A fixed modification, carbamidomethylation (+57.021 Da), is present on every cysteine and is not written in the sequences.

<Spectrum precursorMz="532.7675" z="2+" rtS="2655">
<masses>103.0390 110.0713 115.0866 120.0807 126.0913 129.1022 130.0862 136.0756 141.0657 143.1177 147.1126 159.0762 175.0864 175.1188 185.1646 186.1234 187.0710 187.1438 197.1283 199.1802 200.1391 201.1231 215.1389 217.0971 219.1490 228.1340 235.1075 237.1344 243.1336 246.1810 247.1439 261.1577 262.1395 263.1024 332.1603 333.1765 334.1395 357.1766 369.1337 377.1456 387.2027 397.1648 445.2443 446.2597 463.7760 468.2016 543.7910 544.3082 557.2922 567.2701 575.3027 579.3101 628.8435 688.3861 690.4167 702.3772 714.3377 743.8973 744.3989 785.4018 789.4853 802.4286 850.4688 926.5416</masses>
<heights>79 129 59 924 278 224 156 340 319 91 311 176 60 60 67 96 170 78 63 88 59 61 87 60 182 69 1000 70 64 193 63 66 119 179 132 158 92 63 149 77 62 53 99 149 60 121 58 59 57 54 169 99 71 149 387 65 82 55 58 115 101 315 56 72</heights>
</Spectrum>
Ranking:
* DFNLEIADK [0.99]
Molecular formula: C47H73N11O17
Error: +1.7 ppm
Matched intensity: 52%
Cleavages seen: 7 of 8
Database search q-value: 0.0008
Measured neutral mass: 1063.520 Da
Stretches of unproven order: D1-F2
Identified fragments:
imm(F): 120.0807
y1-H2O: 129.1022
y1-NH3: 130.0862
y1: 147.1126
internal AD-CO: 159.0762
internal AD: 187.0710
internal NL-CO: 200.1391
internal LE-CO: 215.1389
internal NL: 228.1340
a2: 235.1075
internal LE: 243.1336
y2: 262.1395
b2: 263.1024
y3: 333.1765
internal NLE: 357.1766
b3: 377.1456
y4: 446.2597
y5-H2O: 557.2922
y5: 575.3027
y6: 688.3861
b6-H2O: 714.3377
y7-NH3: 785.4018
y7: 802.4286

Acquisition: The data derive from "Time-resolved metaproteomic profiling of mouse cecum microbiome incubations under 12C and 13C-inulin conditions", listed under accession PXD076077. Cleaved with trypsin. For these measurements the instrument was Orbitrap Fusion and fragmentation was done by HCD.